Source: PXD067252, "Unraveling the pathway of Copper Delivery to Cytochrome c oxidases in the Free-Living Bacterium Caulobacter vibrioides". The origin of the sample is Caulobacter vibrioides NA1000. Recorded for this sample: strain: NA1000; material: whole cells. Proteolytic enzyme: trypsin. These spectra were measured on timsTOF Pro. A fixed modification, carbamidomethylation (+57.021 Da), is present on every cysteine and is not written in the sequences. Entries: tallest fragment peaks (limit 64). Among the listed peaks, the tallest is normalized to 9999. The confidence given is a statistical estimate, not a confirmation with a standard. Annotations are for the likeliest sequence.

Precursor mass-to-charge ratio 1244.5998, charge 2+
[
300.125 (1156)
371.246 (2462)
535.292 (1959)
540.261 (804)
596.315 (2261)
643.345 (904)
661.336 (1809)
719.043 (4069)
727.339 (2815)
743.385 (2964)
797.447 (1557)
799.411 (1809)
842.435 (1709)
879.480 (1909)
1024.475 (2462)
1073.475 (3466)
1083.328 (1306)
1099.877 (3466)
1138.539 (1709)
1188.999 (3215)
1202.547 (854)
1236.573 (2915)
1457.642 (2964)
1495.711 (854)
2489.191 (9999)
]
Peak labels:
y4	535.292
b6	661.336
b7-NH3	743.385
y6	799.411
b8-NH3	842.435
y8	1073.475
Suggested sequence: TLNNAFVVIDEAQNCTYM(ox)QLK (prob. 60%)
Measured neutral mass: 2487.185 Da